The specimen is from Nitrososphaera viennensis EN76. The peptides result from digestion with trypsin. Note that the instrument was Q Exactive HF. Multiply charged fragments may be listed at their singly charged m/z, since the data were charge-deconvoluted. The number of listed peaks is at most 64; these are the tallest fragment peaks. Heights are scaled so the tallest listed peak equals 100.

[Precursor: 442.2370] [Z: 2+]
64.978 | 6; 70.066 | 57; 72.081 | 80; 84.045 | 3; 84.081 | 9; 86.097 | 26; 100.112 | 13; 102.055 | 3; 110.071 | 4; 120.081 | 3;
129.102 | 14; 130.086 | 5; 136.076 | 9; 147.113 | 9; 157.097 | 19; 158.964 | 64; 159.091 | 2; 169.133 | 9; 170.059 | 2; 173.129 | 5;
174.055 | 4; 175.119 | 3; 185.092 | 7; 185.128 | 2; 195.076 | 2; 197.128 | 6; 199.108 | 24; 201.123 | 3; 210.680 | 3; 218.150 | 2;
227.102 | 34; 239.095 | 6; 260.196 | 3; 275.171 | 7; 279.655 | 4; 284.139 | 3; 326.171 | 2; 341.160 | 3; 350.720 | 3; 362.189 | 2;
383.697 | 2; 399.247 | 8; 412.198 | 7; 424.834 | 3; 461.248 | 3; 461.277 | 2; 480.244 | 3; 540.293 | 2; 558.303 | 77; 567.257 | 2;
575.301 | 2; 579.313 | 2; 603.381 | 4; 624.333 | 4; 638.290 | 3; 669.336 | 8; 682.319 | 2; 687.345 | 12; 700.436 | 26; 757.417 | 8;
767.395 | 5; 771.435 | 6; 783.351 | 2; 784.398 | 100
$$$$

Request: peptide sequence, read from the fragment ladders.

A precursor at m/z 442.2370 with charge 2+ means a neutral mass of 882.459 Da.

Reading from the C-terminal end, the y series starts at water plus a proton (19.018):
y1 147.113: +128.095 = K
y2 218.150: +71.037 = A
y3 275.171: +57.021 = G
y4 461.248: +186.077 = W
y5 558.303: +97.055 = P
y6 687.345: +129.042 = E
y7 784.398: +97.053 = P
How far from the last y ion to MH+? 99.07 = V

b series read N-terminus first; origin at a proton (1.007):
b2 197.128: +196.121 = a gap consistent with P + V
b3 326.171: +129.043 = E

The spectrum is assigned to VPEPWGAK, calculated mass 882.460 Da.

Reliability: 99%
Assigned peaks: 147.113 y1+, 218.150 y2+, 275.171 y3+, 461.248 y4+, 558.303 y5+, 279.655 y5++, 687.345 y6+, 784.398 y7+, 197.128 b2+, 326.171 b3+, 129.102 y1-H2O+, 130.086 y1-NH3+, 201.123 y2-NH3+, 669.336 y6-H2O+, 383.697 y7-H2O++, 169.133 a2+, 199.108 int. PE-CO, 227.102 int. PE, 284.139 int. PW, 341.160 int. PWG, 412.198 int. PWGA, 567.257 int. PEPWG, 638.290 int. PEPWGA, 70.066 immonium P, 72.081 immonium V, 84.045 immonium E-H2O, 84.081 immonium K-NH3, 102.055 immonium E, 159.091 immonium W